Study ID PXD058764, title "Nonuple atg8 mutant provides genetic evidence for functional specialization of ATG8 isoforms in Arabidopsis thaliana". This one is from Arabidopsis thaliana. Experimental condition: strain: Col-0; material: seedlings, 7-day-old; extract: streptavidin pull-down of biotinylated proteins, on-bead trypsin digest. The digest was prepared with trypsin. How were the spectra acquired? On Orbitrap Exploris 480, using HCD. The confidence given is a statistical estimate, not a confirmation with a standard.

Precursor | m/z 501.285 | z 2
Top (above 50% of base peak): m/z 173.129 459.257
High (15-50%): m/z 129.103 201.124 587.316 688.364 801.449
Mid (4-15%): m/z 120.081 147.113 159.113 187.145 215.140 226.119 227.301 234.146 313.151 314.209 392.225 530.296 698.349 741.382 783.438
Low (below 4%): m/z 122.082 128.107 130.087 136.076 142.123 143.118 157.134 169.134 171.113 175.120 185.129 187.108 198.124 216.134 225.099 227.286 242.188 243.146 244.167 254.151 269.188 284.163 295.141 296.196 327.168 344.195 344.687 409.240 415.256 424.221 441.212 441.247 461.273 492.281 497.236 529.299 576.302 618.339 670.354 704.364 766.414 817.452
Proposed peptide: SILTGAPQSK [99%]
Chemical formula: C43H76N12O15; Cleavages seen: 7 of 9; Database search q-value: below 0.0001
Peak identities:
129.103 y1-H2O
130.087 y1-NH3
147.113 y1
173.129 a2
187.145 int LT-CO
198.124 int PQ-CO
201.124 b2
215.140 int LT
216.134 y2-H2O
226.119 int PQ
234.146 y2
295.141 int PQS-H2O
296.196 b3-H2O
313.151 int PQS
314.209 b3
327.168 int TGAP
344.195 y3-H2O
344.687 y7 2+
392.225 y8-H2O 2+
415.256 b4
441.247 y4-H2O
459.257 y4
492.281 precursor-H2O 2+
530.296 y5
587.316 y6
670.354 y7-H2O
688.364 y7
783.438 y8-H2O
801.449 y8